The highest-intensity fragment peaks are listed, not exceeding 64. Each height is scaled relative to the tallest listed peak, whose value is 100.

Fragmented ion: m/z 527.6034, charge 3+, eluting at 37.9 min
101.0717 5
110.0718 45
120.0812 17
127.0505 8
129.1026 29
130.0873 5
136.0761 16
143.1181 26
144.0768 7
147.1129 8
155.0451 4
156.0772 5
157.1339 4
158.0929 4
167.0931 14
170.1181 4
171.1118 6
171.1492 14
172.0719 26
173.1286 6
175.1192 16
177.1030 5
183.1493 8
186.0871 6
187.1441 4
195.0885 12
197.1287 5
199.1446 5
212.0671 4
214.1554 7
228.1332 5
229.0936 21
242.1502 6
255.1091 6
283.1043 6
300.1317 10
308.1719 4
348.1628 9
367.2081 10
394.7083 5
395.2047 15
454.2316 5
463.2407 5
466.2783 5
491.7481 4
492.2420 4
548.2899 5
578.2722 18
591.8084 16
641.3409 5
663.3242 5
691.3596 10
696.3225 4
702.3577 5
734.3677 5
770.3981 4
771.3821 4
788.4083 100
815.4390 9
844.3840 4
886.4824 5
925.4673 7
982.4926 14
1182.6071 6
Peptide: NGGAVSLGHPIGMSGAR
Assignment confidence: 99%
Theoretical neutral mass: 1579.7889 Da
Explained intensity: 65%
From protein: Acetyl-CoA acetyltransferase, mitochondrial (ACAT1, P24752)
Protein positions: 377-393
Species: Homo sapiens
Precursor neutral mass: 1579.788 Da
Order taken from the database: N1-G2, G12-A16
Annotation:
101.0717 5 none
110.0718 45 imm. H
120.0812 17 none
127.0505 8 none
129.1026 29 none
130.0873 5 none
136.0761 16 none
143.1181 26 int(AV-CO)
144.0768 7 a2
147.1129 8 none
155.0451 4 b2-NH3
156.0772 5 none
157.1339 4 none
158.0929 4 y1-NH3
167.0931 14 int(GH-CO)
170.1181 4 none
171.1118 6 int(AV)
171.1492 14 none
172.0719 26 b2
173.1286 6 none
175.1192 16 y1
177.1030 5 none
183.1493 8 none
186.0871 6 int(GGA)
187.1441 4 none
195.0885 12 int(GH)
197.1287 5 none
199.1446 5 none
212.0671 4 b3-NH3
214.1554 7 none
228.1332 5 int(GAV)
229.0936 21 b3
242.1502 6 none
255.1091 6 none
283.1043 6 b4-NH3
300.1317 10 b4
308.1719 4 int(LGH)
348.1628 9 none
367.2081 10 none
394.7083 5 y8++
395.2047 15 int(SLGH)
454.2316 5 y9-H2O++
463.2407 5 y9++
466.2783 5 none
491.7481 4 y10++
492.2420 4 none
548.2899 5 y11++
578.2722 18 y6
591.8084 16 y12++
641.3409 5 y13++
663.3242 5 none
691.3596 10 y7
696.3225 4 none
702.3577 5 none
734.3677 5 none
770.3981 4 y8-H2O
771.3821 4 y8-NH3
788.4083 100 y8
815.4390 9 none
844.3840 4 none
886.4824 5 none
925.4673 7 y9
982.4926 14 y10
1182.6071 6 y12

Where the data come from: Biological source: Homo sapiens. Sample conditions: material: liver tissue; method: LC-MS/MS, Q Exactive HF. Fragmentation type: HCD.